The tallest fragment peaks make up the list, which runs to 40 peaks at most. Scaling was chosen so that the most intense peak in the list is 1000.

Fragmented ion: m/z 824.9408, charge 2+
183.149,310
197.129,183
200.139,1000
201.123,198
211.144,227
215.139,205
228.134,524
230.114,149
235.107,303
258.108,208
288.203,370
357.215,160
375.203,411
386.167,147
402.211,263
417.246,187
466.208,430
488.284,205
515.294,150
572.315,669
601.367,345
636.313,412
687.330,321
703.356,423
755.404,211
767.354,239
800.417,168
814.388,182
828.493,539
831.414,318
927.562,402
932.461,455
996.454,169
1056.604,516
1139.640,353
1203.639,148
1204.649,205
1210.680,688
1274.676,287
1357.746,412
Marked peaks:
| m/z | ion |
|---|---|
| 288.203 | y2 +IR |
| 417.246 | y3 +E |
| 488.284 | y4 +A |
| 601.367 | y5 +L |
| 828.493 | y7 +NI |
| 927.562 | y8 +V |
| 1056.604 | y9 +E |
| 1203.639 | y10 +M(ox) |
| 1274.676 | y11 +A |
| 228.134 | b2 +NL |
| 375.203 | b3 +F |
| 1139.640 | y10-CH4SO |
| 1210.680 | y11-CH4SO |
| 1357.746 | y12-CH4SO |
| 200.139 | a2 |
| 1204.649 | y10 13C |
Proposed sequence: NLFAM(ox)EVNILAEIR
Match probability: 0.99
Runners-up: -
Intensity explained: 50%; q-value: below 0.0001; Species: Chlorobaculum tepidum; Measured neutral mass: 1647.867 Da

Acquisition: Sample origin: Chlorobaculum tepidum TLS. Sample conditions: material: whole cell lysate; time: 40 hours post incubation. Enzymatic digestion was performed using trypsin. The data were collected using HCD fragmentation.